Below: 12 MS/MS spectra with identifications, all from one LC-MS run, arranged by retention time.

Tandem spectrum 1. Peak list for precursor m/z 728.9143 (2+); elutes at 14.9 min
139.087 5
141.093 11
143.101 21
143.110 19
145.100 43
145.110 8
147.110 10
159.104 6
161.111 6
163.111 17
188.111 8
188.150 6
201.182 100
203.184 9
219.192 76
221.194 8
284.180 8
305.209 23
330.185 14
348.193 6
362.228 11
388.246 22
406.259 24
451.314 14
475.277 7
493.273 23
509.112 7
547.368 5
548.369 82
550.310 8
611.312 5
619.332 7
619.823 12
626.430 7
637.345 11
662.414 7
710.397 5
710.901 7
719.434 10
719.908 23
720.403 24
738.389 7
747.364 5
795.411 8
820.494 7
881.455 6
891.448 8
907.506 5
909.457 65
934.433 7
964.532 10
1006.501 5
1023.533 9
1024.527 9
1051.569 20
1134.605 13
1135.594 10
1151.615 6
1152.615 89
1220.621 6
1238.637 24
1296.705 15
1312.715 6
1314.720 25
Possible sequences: {"(+304.21)-TSGSTGNPK(+304.21)": "almost certain, 99%"}
Modified residues: an iTRAQ 8-plex tag on the N-terminus and an iTRAQ 8-plex tag on K9; Intensity explained: 35%; Cleavages seen: 8 of 8; Organism: Penaeus vannamei; Order not fixed by the main ion series: none
Labelled peaks: cleaved tag 305.209; b1 406.259; y1 451.314; b2-H2O 475.277; y2 548.369; b3 550.310; b4-H2O 619.332; b4 637.345; y3 662.414; a5 710.397; y4 719.434; precursor-H2O++ 719.908; precursor-NH3++ 720.403; b5 738.389; b6 795.411; y5 820.494; a7 881.455; b7-H2O 891.448; y6 907.506; b7 909.457; y7 964.532; b8 1006.501; y8 1051.569

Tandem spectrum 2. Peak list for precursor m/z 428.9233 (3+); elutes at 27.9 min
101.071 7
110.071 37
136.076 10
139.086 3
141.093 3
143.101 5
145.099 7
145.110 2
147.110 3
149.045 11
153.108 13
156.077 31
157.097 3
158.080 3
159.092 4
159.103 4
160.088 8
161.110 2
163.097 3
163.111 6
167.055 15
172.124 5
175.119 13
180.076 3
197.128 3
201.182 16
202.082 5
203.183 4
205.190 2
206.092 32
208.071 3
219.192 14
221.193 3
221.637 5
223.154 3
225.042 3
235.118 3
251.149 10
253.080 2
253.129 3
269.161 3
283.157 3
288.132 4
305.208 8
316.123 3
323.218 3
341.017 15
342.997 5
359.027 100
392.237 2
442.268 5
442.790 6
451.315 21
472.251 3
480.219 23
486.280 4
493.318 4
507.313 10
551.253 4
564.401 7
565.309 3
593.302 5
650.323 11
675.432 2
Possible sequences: {"HLNDIQLK(+304.21)": "almost certain, 98%"}
Modified residues: an iTRAQ 8-plex tag on K8; Intensity explained: 21%; Cleavages seen: 5 of 7; Organism: Penaeus vannamei; Order not fixed by the main ion series: H1-L2, N3-D4
Labelled peaks: immonium Q 101.071; immonium H 110.071; a2 223.154; b2 251.149; y1 451.315; b4 480.219; y2 564.401; a5 565.309; b5 593.302; y3-NH3 675.432

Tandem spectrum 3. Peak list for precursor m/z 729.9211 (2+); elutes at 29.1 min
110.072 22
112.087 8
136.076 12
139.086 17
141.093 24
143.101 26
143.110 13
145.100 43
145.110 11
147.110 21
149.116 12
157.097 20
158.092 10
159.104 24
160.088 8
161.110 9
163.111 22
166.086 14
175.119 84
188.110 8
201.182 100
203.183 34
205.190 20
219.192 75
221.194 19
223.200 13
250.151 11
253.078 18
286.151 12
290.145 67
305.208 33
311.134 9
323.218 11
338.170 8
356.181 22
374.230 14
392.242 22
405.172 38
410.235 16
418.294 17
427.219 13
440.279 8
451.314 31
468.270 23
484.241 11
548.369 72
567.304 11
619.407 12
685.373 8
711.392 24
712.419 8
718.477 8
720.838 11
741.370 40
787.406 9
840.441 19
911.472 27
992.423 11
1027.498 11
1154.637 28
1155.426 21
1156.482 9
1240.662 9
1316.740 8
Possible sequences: {"(+304.21)-SFSDVAPK(+304.21)": "almost certain, 99%"}
Modified residues: an iTRAQ 8-plex tag on the N-terminus and an iTRAQ 8-plex tag on K8; Intensity explained: 17%; Cleavages seen: 5 of 7; Organism: Penaeus vannamei; Order not fixed by the main ion series: F2-D4
Labelled peaks: b1 392.242; y1 451.314; y2 548.369; y3 619.407; y4 718.477; b4 741.370; b5 840.441; b6 911.472

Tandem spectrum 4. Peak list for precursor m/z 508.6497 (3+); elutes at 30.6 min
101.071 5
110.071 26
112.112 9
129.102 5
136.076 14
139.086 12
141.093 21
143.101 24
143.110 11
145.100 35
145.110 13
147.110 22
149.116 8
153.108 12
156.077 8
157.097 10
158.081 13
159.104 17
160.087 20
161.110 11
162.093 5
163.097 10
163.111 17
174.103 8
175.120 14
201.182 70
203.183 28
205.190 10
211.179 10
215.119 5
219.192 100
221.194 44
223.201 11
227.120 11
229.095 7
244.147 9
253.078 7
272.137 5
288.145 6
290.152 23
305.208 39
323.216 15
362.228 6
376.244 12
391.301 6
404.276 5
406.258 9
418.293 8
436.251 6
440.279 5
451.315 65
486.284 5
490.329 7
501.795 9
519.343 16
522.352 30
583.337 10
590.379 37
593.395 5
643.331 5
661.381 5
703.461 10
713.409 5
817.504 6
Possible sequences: {"(+304.21)-TLALGGNAAK(+304.21)": "almost certain, 99%"}
Modified residues: an iTRAQ 8-plex tag on the N-terminus and an iTRAQ 8-plex tag on K10; Intensity explained: 21%; Cleavages seen: 8 of 9; Organism: Penaeus vannamei; Order not fixed by the main ion series: none
Labelled peaks: cleaved tag 305.208; b1 406.258; y1 451.315; b2 519.343; y2 522.352; b3 590.379; y3 593.395; b4 703.461; b6 817.504

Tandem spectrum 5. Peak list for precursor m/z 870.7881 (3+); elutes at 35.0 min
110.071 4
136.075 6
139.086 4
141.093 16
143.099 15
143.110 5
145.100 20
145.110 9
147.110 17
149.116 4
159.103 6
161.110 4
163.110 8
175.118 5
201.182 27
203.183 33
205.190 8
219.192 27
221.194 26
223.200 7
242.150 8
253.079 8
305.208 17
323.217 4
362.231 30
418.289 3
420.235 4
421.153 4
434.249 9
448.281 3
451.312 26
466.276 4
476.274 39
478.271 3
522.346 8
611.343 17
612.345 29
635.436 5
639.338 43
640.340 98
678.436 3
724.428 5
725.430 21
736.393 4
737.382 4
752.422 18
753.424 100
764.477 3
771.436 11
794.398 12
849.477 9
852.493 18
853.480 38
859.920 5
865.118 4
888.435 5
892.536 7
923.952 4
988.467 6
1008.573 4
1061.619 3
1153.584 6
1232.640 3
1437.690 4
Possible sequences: {"(+304.21)-EGK(+304.21)NEC(+57.02)FNMGAELAK(+304.21)": "highly likely, 90%"}
Modified residues: an iTRAQ 8-plex tag on the N-terminus, an iTRAQ 8-plex tag on K3, carbamidomethylation on C6 and an iTRAQ 8-plex tag on K15; Intensity explained: 12%; Cleavages seen: 9 of 14; Organism: Penaeus vannamei; Order not fixed by the main ion series: G2-F7
Labelled peaks: cleaved tag 305.208; b1 434.249; y1 451.312; y2 522.346; y3 635.436; b7++ 737.382; y4 764.477; b8++ 794.398; b9++ 859.920; precursor-NH3+++ 865.118; b10++ 888.435; y6 892.536; b11++ 923.952; b12++ 988.467

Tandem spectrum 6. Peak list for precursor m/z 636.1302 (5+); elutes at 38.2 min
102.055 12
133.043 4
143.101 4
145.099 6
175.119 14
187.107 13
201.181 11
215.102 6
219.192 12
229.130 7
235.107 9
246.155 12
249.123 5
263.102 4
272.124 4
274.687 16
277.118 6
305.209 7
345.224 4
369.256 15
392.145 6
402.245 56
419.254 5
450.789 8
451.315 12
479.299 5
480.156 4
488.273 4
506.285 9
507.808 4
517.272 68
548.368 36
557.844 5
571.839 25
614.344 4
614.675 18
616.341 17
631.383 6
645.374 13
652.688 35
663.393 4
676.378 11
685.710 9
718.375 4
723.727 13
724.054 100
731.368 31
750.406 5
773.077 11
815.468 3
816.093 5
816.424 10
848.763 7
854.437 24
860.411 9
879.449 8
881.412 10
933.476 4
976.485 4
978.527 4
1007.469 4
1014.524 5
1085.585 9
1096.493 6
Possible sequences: {"(+304.21)-K(+304.21)YGGQFPSRPDNVDFEDVDGVAR": "almost certain, 99%"}
Modified residues: an iTRAQ 8-plex tag on the N-terminus and an iTRAQ 8-plex tag on K1; Intensity explained: 72%; Cleavages seen: 19 of 22; Order not fixed by the main ion series: P7-R9, P10-D11
Labelled peaks: immonium E 102.055; y1 175.119; internal VD-CO 187.107; internal VD 215.102; y2-NH3 229.130; internal DF-CO 235.107; y2 246.155; internal FE-CO 249.123; internal DF 263.102; internal VDG 272.124; internal FE 277.118; y3 345.224; b1++ 369.256; internal DFE 392.145; y4 402.245; b2++ 450.789; b3++ 479.299; b4++ 507.808; y5 517.272; b5++ 571.839; b11+++ 614.675; y6 616.341; b6++ 645.374; b12+++ 652.688; b13+++ 685.710; b14+++ 724.054; y7 731.368; b15+++ 773.077; b9++ 815.468; b16+++ 816.093; b16+++ M+1 816.424; b17+++ 854.437; y8 860.411; b12++ 978.527; y9 1007.469; b14++ 1085.585

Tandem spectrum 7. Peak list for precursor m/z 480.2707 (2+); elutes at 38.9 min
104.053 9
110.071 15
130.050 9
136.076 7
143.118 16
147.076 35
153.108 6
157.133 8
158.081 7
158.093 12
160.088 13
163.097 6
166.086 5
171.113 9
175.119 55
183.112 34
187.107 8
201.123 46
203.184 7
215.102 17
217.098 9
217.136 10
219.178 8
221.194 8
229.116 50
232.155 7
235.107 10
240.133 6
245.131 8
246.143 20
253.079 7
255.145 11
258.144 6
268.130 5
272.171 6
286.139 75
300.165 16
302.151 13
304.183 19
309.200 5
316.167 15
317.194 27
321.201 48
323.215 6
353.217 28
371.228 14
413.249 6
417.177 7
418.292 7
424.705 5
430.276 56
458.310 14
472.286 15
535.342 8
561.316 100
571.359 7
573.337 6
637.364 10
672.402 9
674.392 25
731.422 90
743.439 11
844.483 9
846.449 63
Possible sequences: {"LDGLMLAAR": "almost certain, 99%"}
Modified residues: none; Intensity explained: 57%; Cleavages seen: 7 of 8; Organism: Penaeus vannamei; Order not fixed by the main ion series: none
Labelled peaks: immonium M 104.053; internal GL-CO 143.118; y1-NH3 158.093; internal GL 171.113; y1 175.119; a2 201.123; internal LM-CO 217.136; b2 229.116; internal LM 245.131; a3 258.144; b3-H2O 268.130; b3 286.139; y3-NH3 300.165; internal GLM 302.151; internal MLA 316.167; y3 317.194; y4-NH3 413.249; internal DGLM 417.177; y4 430.276; y5 561.316; y7 731.422; y8 846.449

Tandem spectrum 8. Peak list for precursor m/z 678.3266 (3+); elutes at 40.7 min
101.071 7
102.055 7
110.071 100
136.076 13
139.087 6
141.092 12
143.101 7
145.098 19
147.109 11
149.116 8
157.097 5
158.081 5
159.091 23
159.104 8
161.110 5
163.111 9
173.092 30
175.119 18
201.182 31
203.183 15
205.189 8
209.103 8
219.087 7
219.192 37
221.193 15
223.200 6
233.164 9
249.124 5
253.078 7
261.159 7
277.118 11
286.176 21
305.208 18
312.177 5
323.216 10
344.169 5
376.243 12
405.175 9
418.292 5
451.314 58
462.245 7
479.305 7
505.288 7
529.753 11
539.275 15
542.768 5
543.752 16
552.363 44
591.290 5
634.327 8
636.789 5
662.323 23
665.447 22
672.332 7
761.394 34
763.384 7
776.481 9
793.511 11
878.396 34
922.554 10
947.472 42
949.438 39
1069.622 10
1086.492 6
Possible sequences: {"(+304.21)-AEEEN(+0.98)AHWVAETWR": "almost certain, 99%"}
Modified residues: an iTRAQ 8-plex tag on the N-terminus and deamidation on N5; Intensity explained: 42%; Cleavages seen: 12 of 13; Organism: Penaeus vannamei; Order not fixed by the main ion series: T12-W13
Labelled peaks: immonium E 102.055; immonium H 110.071; immonium W 159.091; y1 175.119; internal AH 209.103; y2-NH3 344.169; b1 376.243; y3 462.245; b2 505.288; y8++ 542.768; b7++ 543.752; y4 591.290; b3 634.327; b8++ 636.789; y5 662.323; precursor-H2O+++ 672.332; y6 761.394; b4 763.384; b5 878.396; y7 947.472; b6 949.438; b7 1086.492

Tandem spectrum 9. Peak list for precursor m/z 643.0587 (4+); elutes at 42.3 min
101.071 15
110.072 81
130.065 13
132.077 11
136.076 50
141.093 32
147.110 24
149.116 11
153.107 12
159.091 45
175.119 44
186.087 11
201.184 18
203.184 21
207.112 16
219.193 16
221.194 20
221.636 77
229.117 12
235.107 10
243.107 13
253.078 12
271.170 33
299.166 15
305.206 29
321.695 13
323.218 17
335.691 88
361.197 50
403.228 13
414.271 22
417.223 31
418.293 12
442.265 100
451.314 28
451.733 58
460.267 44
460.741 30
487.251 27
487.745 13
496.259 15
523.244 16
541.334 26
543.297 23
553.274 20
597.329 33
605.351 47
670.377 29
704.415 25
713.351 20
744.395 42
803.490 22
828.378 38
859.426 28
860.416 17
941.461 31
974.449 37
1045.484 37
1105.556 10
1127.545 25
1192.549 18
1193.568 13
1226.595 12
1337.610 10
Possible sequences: {"(+304.21)-HVEYSANQGSFADDFHVWR": "almost certain, 99%"}
Modified residues: an iTRAQ 8-plex tag on the N-terminus; Intensity explained: 66%; Cleavages seen: 16 of 18; Order not fixed by the main ion series: Q8-S10
Labelled peaks: immonium Q 101.071; immonium H 110.072; immonium Y 136.076; immonium W 159.091; y1 175.119; internal AN 186.087; internal SF-CO 207.112; b1++ 221.636; internal VE 229.117; internal SF 235.107; internal NQ 243.107; b2++ 271.170; y4++ 299.166; b3++ 335.691; y2 361.197; a1 414.271; b4++ 417.223; b1 442.265; b5-H2O++ 451.733; y3 460.267; b5++ 460.741; b6-H2O++ 487.251; b6++ 496.259; y8++ 523.244; b2 541.334; b7++ 553.274; y4 597.329; b3 670.377; y5 744.395; y6 859.426; y7 974.449; y8 1045.484; b7 1105.556; y9 1192.549

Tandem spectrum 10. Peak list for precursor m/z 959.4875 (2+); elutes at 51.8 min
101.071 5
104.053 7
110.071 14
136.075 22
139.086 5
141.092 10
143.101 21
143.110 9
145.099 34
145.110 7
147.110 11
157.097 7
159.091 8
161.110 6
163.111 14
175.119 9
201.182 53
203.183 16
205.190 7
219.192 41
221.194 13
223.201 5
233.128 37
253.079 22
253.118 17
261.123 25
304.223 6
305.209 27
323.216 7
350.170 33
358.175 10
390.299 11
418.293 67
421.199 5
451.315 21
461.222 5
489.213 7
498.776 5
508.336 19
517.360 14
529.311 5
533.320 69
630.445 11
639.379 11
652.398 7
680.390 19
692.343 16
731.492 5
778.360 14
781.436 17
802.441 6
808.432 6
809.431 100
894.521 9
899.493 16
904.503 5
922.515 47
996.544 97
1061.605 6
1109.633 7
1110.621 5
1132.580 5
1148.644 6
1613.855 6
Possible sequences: {"(+304.21)-IVLTGGTDSMSMAPYA": "almost certain, 99%"}
Modified residues: an iTRAQ 8-plex tag on the N-terminus; Intensity explained: 20%; Cleavages seen: 9 of 15; Organism: Penaeus vannamei; Order not fixed by the main ion series: G5-D8, M10-M12, Y15-A16
Labelled peaks: immonium M 104.053; immonium Y 136.075; y2 253.118; cleaved tag 305.209; y3 350.170; a1 390.299; b1 418.293; y4 421.199; b2 517.360; b3 630.445; b4 731.492; b8 1061.605; b9 1148.644

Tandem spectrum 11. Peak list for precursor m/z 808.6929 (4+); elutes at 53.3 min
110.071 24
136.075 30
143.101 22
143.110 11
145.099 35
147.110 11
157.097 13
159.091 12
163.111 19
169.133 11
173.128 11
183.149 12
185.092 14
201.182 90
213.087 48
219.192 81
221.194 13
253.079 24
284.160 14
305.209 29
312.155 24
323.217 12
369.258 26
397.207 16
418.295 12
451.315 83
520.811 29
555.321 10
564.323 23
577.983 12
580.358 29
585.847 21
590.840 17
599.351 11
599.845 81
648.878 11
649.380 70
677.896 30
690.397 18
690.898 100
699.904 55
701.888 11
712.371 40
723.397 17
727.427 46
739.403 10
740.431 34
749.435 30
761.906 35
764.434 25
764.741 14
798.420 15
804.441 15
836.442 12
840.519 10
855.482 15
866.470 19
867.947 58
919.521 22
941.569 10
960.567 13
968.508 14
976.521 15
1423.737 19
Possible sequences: {"(+304.21)-K(+304.21)SSESAVTVPDVPSFETLFEK(+304.21), carrying a sodium ion in place of a proton (+21.982 Da) at an undetermined site": "highly likely, 90%"}
Labelled peaks: internal PS-CO 157.097; internal PS 185.092; internal PD 213.087; internal E(+21.98)T 253.079; internal VPS 284.160; cleaved tag 305.209; internal VPD 312.155; b1++ 369.258; y1 451.315; b4++ 520.811; b5-H2O++ 555.321; b5++ 564.323; y2 580.358; b6-H2O++ 590.840; b6++ 599.845; b7++ 649.380; b8-H2O++ 690.898; b8++ 699.904; y9++ 712.371; y3 727.427; b9-H2O++ 740.431; b9++ 749.435; y10++ 761.906; precursor-NH3++++ 804.441; y4 840.519; b11++ 855.482; y12++ 867.947; y5 941.569; y9 1423.737

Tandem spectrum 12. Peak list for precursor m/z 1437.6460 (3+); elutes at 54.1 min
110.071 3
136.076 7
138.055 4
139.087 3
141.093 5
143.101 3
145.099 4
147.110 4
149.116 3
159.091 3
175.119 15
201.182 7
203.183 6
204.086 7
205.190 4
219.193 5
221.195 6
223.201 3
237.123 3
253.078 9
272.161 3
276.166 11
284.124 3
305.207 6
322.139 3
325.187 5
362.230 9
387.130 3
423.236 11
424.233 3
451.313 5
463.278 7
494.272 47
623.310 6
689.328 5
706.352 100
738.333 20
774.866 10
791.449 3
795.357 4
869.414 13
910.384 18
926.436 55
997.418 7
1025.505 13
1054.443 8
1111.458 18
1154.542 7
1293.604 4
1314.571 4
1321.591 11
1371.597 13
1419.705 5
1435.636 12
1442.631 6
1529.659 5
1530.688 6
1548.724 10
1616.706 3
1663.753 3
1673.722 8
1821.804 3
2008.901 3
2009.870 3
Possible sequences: {"(+304.21)-GTC(+57.02)N(+0.98)GDSGGPLNLNGM(+15.99)TYGITSFGSSAGC(+57.02)EVGYPDAFTR with an M+2 precursor": "highly likely, 90%"}
Modified residues: an iTRAQ 8-plex tag on the N-terminus, carbamidomethylation on C3, deamidation on N4, oxidation on M16 and carbamidomethylation on C29; Intensity explained: 78%; Cleavages seen: 27 of 38; Organism: Penaeus vannamei; Order not fixed by the main ion series: P10-L11, N14-F23, P34-D35
Labelled peaks: immonium Y 136.076; y1 175.119; internal GIT 272.161; y2 276.166; internal PDA 284.124; internal TYG 322.139; internal PLN 325.187; b1 362.230; y3 423.236; b2 463.278; y4 494.272; b3 623.310; y6-NH3 689.328; y6 706.352; b4 738.333; b5 795.357; y7 869.414; b6 910.384; y8 926.436; b7 997.418; y9 1025.505; b8 1054.443; b9 1111.458; y10 1154.542; a11 1293.604; y11 1314.571; b11 1321.591; y12 1371.597; b12 1435.636; y13 1442.631; y14 1529.659; b13 1548.724; y15 1616.706; y16 1673.722

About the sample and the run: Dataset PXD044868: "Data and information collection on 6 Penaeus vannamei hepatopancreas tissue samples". Sampled organism(s): Penaeus vannamei. Experimental condition: material: hepatopancreas; treatment: white spot syndrome virus infection; time: 12 h post infection. Enzymatic digestion was performed using trypsin. Run on Q Exactive HF.